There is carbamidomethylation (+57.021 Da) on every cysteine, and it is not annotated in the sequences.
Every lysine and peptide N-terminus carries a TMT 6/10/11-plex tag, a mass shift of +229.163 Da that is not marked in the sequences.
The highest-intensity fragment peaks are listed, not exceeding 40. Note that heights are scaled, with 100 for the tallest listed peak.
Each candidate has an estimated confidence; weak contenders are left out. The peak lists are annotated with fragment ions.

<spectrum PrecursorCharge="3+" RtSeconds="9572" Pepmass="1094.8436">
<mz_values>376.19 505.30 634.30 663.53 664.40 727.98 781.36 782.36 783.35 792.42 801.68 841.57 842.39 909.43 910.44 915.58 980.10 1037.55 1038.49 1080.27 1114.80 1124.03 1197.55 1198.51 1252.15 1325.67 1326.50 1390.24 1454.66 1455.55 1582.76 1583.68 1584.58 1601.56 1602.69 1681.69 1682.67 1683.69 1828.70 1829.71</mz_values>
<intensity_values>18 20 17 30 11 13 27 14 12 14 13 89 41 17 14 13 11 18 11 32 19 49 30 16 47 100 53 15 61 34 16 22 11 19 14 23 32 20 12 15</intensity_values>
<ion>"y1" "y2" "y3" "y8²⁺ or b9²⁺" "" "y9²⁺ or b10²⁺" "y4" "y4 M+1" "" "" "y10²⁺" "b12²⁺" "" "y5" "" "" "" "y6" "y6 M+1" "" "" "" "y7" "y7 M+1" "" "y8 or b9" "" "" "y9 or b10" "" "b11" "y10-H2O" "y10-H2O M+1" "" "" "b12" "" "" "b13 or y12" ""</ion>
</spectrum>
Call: TTPQYMENMEQVFEQCQQFEEK (0.99)
PTMs: only the fixed ones | Calculated mass: 3281.5085 Da | Precursor error: +0.1 ppm | Explained intensity: 55% | From protein: Protein kinase C and casein kinase substrate in neurons protein 1 (PACSIN1, Q9BY11) | Taxon: Homo sapiens | Neutral mass: 3281.509 Da

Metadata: Sample origin: Homo sapiens. Protease used: trypsin. The instrument in this experiment was Orbitrap Fusion; ions were fragmented by CID. Low-resolution MS/MS; allow 0.5 m/z on fragment masses.